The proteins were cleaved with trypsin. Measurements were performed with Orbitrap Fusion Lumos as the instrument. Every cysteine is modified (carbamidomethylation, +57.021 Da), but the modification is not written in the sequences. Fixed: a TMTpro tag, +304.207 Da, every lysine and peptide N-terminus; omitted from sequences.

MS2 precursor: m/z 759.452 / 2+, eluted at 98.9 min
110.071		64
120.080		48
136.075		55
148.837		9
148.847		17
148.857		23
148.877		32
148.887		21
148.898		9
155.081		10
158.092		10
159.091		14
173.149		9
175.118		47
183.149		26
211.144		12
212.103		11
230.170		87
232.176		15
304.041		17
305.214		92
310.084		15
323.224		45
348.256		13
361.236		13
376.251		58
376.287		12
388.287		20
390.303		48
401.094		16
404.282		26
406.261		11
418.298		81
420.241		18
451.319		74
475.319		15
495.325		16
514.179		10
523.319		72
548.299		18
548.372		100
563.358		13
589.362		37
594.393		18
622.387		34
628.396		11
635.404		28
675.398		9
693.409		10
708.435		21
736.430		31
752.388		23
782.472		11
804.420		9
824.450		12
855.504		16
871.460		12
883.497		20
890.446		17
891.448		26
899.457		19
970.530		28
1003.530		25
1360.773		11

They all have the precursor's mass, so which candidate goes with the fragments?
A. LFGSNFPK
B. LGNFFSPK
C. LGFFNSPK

Candidate B, LGNFFSPK.

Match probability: 0.99
What each peak is: 120.080 -> imm. F, 305.214 -> tag ion, 390.303 -> a1, 418.298 -> b1, 451.319 -> y1, 475.319 -> b2, 548.372 -> y2, 589.362 -> b3, 635.404 -> y3, 708.435 -> a4, 736.430 -> b4, 782.472 -> y4, 855.504 -> a5, 883.497 -> b5, 970.530 -> b6